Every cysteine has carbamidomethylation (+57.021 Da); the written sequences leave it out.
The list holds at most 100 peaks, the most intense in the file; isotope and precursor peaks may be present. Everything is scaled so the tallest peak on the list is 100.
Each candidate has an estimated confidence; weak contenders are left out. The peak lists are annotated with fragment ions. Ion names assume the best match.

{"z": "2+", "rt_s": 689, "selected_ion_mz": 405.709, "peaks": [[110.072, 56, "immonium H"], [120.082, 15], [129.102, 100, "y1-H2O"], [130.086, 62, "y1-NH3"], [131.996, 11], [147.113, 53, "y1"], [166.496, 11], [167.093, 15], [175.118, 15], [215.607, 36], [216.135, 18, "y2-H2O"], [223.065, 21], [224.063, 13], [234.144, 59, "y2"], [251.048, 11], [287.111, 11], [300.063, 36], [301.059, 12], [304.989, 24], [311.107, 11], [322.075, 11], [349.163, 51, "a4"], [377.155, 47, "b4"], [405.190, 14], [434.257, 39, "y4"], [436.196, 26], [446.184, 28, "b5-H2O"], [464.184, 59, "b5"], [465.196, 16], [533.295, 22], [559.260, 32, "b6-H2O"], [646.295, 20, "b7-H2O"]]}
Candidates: {"[-17.0265]-QAGHSLSK": "very strong, 99%"}
Elemental formula: C34H55N11O12
Theoretical neutral mass: 809.4032 Da
Backbone bonds with an ion: 4 of 7
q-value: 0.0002
Protein's organism: Mycobacterium tuberculosis
Precursor neutral mass: 809.403 Da
Residues the ladder does not order: Q1-H4

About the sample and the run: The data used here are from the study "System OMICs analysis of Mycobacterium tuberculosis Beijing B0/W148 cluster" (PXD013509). The material is from Mycobacterium tuberculosis. Experimental condition: material: cells; medium: Middlebrook 7H9 with OADC; extract: whole-cell lysate, in-gel trypsin digest. Peptides were produced with trypsin as the protease. Spectra were acquired on Q Exactive.